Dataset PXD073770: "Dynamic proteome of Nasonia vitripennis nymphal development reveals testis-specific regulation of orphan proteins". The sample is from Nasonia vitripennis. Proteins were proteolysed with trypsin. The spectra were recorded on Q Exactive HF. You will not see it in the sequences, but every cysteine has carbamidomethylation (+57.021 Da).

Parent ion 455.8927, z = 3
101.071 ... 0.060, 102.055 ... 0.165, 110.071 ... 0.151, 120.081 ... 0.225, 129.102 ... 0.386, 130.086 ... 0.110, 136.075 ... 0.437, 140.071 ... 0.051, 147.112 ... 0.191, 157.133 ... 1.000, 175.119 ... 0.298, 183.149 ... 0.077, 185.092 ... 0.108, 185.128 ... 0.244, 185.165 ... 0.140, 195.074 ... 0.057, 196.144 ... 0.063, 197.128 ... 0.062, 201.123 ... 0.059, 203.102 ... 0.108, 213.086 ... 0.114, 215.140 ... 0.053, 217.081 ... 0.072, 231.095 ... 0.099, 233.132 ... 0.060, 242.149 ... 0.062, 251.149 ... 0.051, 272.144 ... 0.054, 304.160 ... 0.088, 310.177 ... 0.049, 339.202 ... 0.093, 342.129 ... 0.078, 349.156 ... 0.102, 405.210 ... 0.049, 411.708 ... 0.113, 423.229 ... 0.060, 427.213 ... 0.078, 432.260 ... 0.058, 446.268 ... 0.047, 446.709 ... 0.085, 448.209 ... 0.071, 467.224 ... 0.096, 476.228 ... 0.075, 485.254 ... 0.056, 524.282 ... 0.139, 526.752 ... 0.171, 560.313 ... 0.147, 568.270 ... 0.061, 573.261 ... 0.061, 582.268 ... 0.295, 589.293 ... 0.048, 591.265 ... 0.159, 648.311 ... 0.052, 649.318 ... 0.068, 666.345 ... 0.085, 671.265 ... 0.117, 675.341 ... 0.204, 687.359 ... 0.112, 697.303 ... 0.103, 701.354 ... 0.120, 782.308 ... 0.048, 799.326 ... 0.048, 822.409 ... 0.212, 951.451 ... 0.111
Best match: AIETEFDQKER, confident, 99%
Molecular formula: C58H92N16O22
Mass error: -0.7 ppm
Observed mass: 1364.656 Da
Marked peaks: 175.119 is y1 +R; 304.160 is y2 +E; 432.260 is y3 +K; 560.313 is y4 +Q; 675.341 is y5 +D; 822.409 is y6 +F; 411.708 is y6++; 951.451 is y7 +E; 476.228 is y7++; 526.752 is y8++ +T; 185.128 is b2 +AI; 272.144 is y4-NH3++; 467.224 is y7-H2O++; 582.268 is y9-H2O++; 157.133 is a2; 203.102 is int ET-CO; 213.086 is int ET-H2O; 231.095 is int ET; 101.071 is Imm-Q; 102.055 is Imm-E; 120.081 is Imm-F